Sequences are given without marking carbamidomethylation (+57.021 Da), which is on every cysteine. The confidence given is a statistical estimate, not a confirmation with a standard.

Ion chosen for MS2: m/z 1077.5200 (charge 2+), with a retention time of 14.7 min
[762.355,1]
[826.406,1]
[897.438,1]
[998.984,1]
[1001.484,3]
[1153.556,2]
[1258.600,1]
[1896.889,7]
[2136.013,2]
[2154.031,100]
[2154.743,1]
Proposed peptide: ASVPSGGAGAAAGGAAPAAGGAAEETK
Estimated probability: 60%
Next best: something else (40%)
Observed mass: 2153.025 Da
Ions assigned: 762.36 = y8, 1001.48 = y11, 1896.89 = y24, 826.41 = b11, 897.44 = b12, 1153.56 = b16, 2154.03 = parent

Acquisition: The sample originates from Periconia digitata. The sample: strain: Y3 (CNCM I-4278); material: mycelium. Peptides were generated by digestion with trypsin. Instrument = timsTOF Pro.